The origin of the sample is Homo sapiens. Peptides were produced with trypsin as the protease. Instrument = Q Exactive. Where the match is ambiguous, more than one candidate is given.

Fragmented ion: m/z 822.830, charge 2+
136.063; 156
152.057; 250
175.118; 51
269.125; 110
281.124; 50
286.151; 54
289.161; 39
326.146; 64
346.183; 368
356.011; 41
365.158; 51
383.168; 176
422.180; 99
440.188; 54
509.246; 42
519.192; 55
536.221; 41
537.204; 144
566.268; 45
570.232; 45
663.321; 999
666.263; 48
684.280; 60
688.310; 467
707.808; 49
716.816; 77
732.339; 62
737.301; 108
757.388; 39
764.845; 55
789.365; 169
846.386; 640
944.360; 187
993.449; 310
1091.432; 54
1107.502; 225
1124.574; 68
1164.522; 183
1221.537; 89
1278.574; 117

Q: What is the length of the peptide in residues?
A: The peptide has 19 residues.

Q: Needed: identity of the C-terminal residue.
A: Arginine, written R.

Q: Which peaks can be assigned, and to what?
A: y1 (175.118); b4 (269.125); y3 (289.161); b5 (326.146); y4 (346.183); b6-H2O (365.158); b6 (383.168); b7-H2O (422.180); b7 (440.188); y5 (509.246); b8-H2O (536.221); b8-NH3 (537.204); y6 (566.268); y7 (663.321); b9-NH3 (684.280); y16-H3PO4++ (688.310); y17-H3PO4++ (716.816); y8-H3PO4 (732.339); y16++ (737.301); y9-H3PO4 (789.365); y10-H3PO4 (846.386); y10 (944.360); y11-H3PO4 (993.449); y11 (1091.432); y12-H3PO4 (1107.502); y13-H3PO4 (1164.522); y14-H3PO4 (1221.537)

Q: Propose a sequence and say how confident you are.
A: GGGPGGGNFGGS(ph)PGYGGGR
Estimated confidence: 0.99